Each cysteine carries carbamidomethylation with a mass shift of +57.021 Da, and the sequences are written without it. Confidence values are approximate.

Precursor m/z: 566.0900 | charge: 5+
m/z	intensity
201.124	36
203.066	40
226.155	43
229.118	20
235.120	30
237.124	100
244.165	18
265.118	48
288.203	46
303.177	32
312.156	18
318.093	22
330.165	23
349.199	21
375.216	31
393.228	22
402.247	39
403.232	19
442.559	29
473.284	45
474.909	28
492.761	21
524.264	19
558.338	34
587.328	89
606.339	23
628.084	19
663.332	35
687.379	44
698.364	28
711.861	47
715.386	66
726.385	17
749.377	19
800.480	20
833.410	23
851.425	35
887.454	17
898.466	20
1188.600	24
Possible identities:
1) SDDPKVEFLLNAHSSKDEVQNAVQR, probable
PTMs: none
Mass error: +6.8 ppm
Bonds covered: 9 of 24
Species: Homo sapiens
Measured neutral mass: 2825.414 Da
Peaks accounted for:
203.066	b2
303.177	y2
318.093	b3
402.247	y3
473.284	y4
587.328	y5
698.364	y6-NH3
715.386	y6
749.377	y13++
833.410	y15-NH3++
898.466	y16++

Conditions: Source species: Homo sapiens. Experimental condition: material: colon mucosa biopsy (sigmoid); clinical group: ulcerative colitis (non-inflamed tissue); method: nanoLC C18, Q Exactive Plus, positive DDA, label-free. Precursors were fragmented using HCD.